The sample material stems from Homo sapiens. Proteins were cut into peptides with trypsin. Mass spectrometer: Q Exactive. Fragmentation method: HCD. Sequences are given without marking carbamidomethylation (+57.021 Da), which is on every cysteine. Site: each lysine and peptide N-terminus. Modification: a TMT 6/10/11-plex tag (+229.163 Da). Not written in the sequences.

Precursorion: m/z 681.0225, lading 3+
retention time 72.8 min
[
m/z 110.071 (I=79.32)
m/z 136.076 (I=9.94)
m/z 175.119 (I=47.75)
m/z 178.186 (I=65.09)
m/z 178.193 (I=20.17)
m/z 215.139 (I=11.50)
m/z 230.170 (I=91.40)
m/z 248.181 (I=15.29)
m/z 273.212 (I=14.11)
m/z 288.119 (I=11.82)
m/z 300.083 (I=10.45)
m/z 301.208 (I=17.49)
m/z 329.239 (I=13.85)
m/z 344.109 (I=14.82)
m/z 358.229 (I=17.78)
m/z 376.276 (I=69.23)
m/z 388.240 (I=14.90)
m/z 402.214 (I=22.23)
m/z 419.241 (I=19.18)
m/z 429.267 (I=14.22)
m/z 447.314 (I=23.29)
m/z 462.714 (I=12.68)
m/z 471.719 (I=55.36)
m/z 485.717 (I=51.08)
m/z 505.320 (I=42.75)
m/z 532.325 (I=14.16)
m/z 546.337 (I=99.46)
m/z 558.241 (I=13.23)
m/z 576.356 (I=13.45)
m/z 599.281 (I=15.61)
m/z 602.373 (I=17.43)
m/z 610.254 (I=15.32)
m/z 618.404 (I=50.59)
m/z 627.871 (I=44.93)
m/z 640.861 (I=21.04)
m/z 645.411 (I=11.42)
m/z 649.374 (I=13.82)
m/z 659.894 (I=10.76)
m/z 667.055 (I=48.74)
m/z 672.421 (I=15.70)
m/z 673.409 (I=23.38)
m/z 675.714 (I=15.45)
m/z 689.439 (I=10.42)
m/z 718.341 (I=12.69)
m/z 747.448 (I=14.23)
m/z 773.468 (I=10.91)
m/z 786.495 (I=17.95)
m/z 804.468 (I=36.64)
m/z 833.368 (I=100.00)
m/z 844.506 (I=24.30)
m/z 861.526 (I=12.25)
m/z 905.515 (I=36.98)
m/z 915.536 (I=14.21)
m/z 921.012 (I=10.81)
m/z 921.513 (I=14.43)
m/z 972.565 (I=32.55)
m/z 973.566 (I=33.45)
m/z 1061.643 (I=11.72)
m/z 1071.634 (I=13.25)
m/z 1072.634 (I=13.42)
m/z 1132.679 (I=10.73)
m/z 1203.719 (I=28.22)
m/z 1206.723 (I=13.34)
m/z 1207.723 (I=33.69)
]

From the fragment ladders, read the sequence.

For the precursor at m/z 681.0225 in charge state 3+, the neutral mass is 2040.046 Da.

Beginning at water plus a proton (19.018), read the y ions from the C-terminus:
y1 175.119: +156.101 = R
y3 419.241: +244.122 = a gap, perhaps F + P, or L/I + M
y4 532.325: +113.084 = L/I
y5 645.411: +113.086 = L/I
y6 773.468: +128.057 = Q
y7 844.506: +71.038 = A
y8 972.565: +128.059 = Q
y9 1071.634: +99.069 = V
How far from the last y ion to MH+? 969.42 = a stretch of undetermined residues

b series read N-terminus first; origin at a proton (1.007):
b1 358.229: +357.222 = Q with the terminal +229.16
b2 429.267: +71.038 = A
b4 718.341: +289.074 = a gap, perhaps C(+57.02) + E
b5 833.368: +115.027 = D

From b 833.368, y 1071.634 and the neutral mass: 137.06 = H

Partial sequence: QA[289.074 Da]DHVQAQLL[244.122 Da]R. L stands for leucine or isoleucine, which have the same mass.

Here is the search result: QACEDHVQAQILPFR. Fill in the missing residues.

The gap of 289.074 is C[+57.0215]E, calculated 289.073.
The gap of 244.122 is PF, calculated 244.121.
The whole peptide comes to 2040.041 Da, against 2040.046 measured.

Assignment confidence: 0.99
Assigned peaks: immonium H (110.071), y1 (175.119), cleaved tag (230.170), b1 (358.229), y3-NH3 (402.214), y3 (419.241), b2 (429.267), b6^2+ (485.717), y4 (532.325), b8^2+ (599.281), y5 (645.411), b4 (718.341), y6 (773.468), b5 (833.368), y7 (844.506), y8 (972.565), y8 13C (973.566), y9 (1071.634), y9 13C (1072.634)